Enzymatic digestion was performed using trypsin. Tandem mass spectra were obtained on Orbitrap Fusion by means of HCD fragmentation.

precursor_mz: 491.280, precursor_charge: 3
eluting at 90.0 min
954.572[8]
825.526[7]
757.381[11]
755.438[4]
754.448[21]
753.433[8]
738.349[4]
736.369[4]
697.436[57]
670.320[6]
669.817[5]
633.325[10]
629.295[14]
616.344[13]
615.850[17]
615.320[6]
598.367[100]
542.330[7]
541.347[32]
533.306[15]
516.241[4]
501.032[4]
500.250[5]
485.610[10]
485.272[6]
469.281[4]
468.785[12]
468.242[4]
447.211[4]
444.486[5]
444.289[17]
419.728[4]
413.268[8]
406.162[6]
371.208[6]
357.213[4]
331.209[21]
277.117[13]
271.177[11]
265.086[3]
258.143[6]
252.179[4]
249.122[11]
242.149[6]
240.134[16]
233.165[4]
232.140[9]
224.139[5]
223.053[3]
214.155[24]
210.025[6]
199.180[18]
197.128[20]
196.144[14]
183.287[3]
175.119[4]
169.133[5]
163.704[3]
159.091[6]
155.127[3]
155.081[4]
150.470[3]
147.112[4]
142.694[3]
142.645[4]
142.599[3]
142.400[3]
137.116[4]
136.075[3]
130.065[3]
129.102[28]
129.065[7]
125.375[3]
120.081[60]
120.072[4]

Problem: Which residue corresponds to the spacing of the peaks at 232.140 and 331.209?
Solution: The difference is 99.069, which corresponds to valine (V), residue mass 99.068.

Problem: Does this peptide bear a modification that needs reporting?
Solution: The answer is no.

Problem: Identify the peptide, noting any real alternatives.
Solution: QIFEEKVGPLVGR
Probability: 99%

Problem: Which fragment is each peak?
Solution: 120.081 is imm(F), 155.081 is internal-GP, 175.119 is y1, 214.155 is a2, 224.139 is b2-H2O, 232.140 is y2, 240.134 is internal-EK-H2O, 242.149 is b2, 249.122 is internal-FE-CO, 258.143 is internal-EK, 271.177 is y5++, 277.117 is internal-FE, 331.209 is y3, 357.213 is internal-EKV, 371.208 is b3-H2O, 406.162 is internal-FEE, 413.268 is y8++, 444.289 is y4, 468.785 is y9-H2O++, 469.281 is y9-NH3++, 485.272 is prec-H2O+++, 485.610 is prec-NH3+++, 500.250 is b4-H2O, 533.306 is y10-H2O++, 541.347 is y5, 598.367 is y6, 615.850 is y11++, 629.295 is b5-H2O, 697.436 is y7, 757.381 is b6-H2O, 825.526 is y8, 954.572 is y9

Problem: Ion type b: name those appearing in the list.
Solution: b2.

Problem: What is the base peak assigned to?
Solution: The peak at m/z 598.367 is y6: the last 6 residues (GPLVGR), charge 1+.